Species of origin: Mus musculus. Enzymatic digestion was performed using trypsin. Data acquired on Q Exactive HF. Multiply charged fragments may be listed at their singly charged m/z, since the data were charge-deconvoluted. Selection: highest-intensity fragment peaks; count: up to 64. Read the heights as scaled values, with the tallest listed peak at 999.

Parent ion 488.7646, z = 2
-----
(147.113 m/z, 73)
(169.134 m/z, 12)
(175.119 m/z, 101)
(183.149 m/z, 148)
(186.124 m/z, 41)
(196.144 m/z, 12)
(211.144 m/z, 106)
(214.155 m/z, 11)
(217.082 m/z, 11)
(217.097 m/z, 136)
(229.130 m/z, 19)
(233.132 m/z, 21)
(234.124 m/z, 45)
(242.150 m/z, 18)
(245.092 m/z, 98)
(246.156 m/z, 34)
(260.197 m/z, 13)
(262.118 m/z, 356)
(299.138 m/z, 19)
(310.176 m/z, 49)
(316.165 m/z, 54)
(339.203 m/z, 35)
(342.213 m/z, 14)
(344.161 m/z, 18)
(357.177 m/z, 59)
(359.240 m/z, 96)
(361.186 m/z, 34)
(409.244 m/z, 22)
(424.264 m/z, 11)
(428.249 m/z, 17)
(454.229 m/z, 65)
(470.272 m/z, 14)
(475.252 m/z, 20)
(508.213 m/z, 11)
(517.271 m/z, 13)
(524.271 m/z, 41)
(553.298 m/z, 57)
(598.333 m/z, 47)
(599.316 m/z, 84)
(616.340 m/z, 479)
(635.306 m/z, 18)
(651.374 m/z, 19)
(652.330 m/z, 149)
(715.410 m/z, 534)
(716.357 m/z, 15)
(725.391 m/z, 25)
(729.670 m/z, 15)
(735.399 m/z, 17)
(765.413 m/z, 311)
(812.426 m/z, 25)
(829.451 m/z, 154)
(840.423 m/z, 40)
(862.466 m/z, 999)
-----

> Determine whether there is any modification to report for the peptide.
No.

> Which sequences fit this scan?
FNVQELAR
Estimated confidence: 99%

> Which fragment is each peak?
y1 175.119
y2-NH3 229.130
a2 234.124
b2-NH3 245.092
y2 246.156
b2 262.118
y3-NH3 342.213
b3-NH3 344.161
int VQE 357.177
y3 359.240
b3 361.186
y4-H2O 470.272
y5-H2O 598.333
y5-NH3 599.316
y5 616.340
y6 715.410
y7-NH3 812.426
y7 829.451

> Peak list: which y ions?
y1, y2, y3, y5, y6 and y7.

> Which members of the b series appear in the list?
b2 and b3.

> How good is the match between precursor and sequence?
Error in ppm: +0.9 (calculated m/z 488.7642).